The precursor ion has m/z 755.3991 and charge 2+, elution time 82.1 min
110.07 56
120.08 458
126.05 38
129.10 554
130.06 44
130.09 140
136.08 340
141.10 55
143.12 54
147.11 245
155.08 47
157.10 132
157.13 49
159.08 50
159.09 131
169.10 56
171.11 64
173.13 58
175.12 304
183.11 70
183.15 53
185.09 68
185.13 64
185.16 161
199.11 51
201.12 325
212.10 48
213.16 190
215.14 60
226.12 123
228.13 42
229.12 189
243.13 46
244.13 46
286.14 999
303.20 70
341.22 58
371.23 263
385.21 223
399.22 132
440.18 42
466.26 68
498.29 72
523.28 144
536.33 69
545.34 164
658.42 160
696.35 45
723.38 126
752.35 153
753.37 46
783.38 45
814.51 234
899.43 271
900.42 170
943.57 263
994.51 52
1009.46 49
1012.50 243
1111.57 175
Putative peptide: IGDIVIFNDGYGVK (confident)
Bonds covered: 10 of 13
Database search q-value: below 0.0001
Labelled peaks: 120.08 imm(F) | 129.10 y1-H2O | 130.09 y1-NH3 | 136.08 imm(Y) | 143.12 a2 | 147.11 y1 | 157.10 int. GV | 171.11 b2 | 185.16 int. IV-CO | 201.12 int. DI-CO | 213.16 int. IV | 229.12 int. DI | 286.14 b3 | 303.20 y3 | 371.23 a4 | 385.21 int. GDIV | 399.22 b4 | 466.26 y4 | 498.29 b5 | 523.28 y5 | 752.35 y7 | 899.43 y8 | 994.51 y9-H2O | 1012.50 y9 | 1111.57 y10

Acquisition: The proteins were cleaved with trypsin. The peptides were measured on Q Exactive.